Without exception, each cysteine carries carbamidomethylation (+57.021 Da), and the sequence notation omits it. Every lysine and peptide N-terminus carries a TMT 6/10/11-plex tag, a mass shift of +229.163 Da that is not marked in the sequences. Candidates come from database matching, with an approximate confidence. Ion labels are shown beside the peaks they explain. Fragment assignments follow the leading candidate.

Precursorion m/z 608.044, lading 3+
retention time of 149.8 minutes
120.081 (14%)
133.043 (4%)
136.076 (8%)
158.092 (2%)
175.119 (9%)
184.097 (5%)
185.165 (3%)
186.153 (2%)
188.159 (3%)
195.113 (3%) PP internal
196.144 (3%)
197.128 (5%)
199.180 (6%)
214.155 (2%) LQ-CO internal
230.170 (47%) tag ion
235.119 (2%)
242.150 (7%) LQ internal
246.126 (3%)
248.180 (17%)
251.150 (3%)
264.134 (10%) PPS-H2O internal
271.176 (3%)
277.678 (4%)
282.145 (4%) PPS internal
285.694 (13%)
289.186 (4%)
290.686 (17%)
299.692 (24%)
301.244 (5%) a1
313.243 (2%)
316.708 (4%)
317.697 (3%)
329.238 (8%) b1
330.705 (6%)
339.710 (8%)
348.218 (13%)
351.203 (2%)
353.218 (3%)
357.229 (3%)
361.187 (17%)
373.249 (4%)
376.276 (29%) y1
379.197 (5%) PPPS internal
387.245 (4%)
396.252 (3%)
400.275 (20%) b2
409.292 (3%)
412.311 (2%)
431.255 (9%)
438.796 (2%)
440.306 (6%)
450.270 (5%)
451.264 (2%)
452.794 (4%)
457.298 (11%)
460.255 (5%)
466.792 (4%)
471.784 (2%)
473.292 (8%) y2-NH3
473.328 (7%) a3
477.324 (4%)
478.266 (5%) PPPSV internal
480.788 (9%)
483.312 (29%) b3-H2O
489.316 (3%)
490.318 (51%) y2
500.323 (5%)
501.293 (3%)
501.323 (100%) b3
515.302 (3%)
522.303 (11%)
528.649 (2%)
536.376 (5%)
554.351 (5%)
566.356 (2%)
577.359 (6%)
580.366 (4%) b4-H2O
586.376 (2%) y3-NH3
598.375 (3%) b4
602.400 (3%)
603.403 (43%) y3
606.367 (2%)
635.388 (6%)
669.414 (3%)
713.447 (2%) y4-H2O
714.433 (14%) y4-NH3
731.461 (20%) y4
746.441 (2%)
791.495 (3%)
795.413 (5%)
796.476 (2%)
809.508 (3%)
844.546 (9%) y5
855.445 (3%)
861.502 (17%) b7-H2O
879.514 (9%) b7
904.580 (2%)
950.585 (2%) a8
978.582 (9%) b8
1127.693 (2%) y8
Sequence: VATPPPSVLQLNK (near certain, 99%)
Calculated mass: 1821.1130 Da
Share of listed intensity explained: 56%
Bonds covered: 11 of 12
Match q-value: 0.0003
Organism: Homo sapiens

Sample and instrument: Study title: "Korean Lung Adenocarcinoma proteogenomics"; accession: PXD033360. The sample under study is from Homo sapiens. Sample conditions: material: lung tissue; clinical group: never-smoker lung adenocarcinoma without EGFR or ALK alteration; extract: tryptic peptides, high-pH reversed-phase fraction, global proteome; fraction: 20. Cleaved with trypsin. The peptide ions were fragmented by HCD; the mass spectrometer was Q Exactive.